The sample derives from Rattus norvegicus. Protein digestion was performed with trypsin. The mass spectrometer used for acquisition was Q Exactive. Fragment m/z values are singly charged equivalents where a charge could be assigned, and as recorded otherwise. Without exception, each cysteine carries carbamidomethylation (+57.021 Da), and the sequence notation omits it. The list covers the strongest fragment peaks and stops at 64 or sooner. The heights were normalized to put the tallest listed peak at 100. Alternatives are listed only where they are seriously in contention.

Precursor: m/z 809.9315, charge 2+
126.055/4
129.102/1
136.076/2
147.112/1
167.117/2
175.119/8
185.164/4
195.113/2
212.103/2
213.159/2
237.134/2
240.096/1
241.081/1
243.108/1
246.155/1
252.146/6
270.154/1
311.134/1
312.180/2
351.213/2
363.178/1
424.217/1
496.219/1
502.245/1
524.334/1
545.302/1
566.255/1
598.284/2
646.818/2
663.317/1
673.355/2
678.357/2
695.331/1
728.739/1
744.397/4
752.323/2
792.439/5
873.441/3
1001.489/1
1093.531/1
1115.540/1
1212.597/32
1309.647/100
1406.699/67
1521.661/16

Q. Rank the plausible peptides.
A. LVPPPNQEAQEAVAR 0.99

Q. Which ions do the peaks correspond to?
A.
* 167.117 = int PP-CO
* 175.119 = y1
* 185.164 = a2
* 195.113 = int PP
* 212.103 = int PN
* 213.159 = b2
* 243.108 = int NQ
* 246.155 = y2
* 545.302 = y5
* 566.255 = int PPNQE
* 598.284 = y11-NH3^2
* 646.818 = y12-NH3^2
* 673.355 = y6
* 744.397 = y7
* 873.441 = y8
* 1001.489 = y9
* 1115.540 = y10
* 1212.597 = y11
* 1309.647 = y12
* 1406.699 = y13

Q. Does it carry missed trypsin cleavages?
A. No missed sites.

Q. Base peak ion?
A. Identity of m/z 1309.647: y12 - the last 12 residues (PPNQEAQEAVAR), charge 1+.

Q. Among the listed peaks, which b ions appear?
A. b2.